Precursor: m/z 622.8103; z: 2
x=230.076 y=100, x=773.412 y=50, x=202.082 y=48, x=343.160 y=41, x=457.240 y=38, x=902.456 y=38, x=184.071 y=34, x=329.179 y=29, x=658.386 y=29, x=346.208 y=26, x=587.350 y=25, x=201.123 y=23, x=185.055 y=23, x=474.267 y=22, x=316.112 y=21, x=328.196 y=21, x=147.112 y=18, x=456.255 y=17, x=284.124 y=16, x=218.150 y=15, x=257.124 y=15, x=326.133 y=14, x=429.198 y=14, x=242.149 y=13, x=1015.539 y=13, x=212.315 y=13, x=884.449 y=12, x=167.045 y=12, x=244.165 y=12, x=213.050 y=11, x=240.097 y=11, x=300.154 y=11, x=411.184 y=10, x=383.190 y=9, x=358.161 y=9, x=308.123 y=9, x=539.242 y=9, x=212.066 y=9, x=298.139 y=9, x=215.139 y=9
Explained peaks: y1 = 147.112; y2 = 218.150; y3 = 346.208; y4 = 474.267; y5 = 587.350; y6 = 658.386; y7 = 773.412; y8 = 902.456; y9 = 1015.539; b2 = 230.076; b3 = 343.160; y2-NH3 = 201.123; y3-H2O = 328.196; y3-NH3 = 329.179; y4-H2O = 456.255; y4-NH3 = 457.240; y8-H2O = 884.449; b2-H2O = 212.066; b2-NH3 = 213.050; b3-NH3 = 326.133; a2 = 202.082; int. LQ = 242.149; int. QQ = 257.124; int. DAL = 300.154; int. EDA = 316.112; int. DLE = 358.161; int. LEDA = 429.198
ID: NDLEDALQQAK
Probability correct: 99%
Also possible: none found
Modifications: none
Chemical formula: C51H85N15O21
Precursor error: +1.3 ppm
Matched intensity: 80%
Protein match: Keratin, type II cytoskeletal 1 (KRT1, P04264)
Species: Homo sapiens
Specificity: one end was not made by the enzyme

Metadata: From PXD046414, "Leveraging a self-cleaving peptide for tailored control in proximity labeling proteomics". Species: Homo sapiens. Sample conditions: material: cells; extract: streptavidin pull-down of biotinylated proteins. Digestion was done with trypsin. Instrument | Q Exactive HF. Fragments with a clear isotope pattern were recalculated as singly charged ions.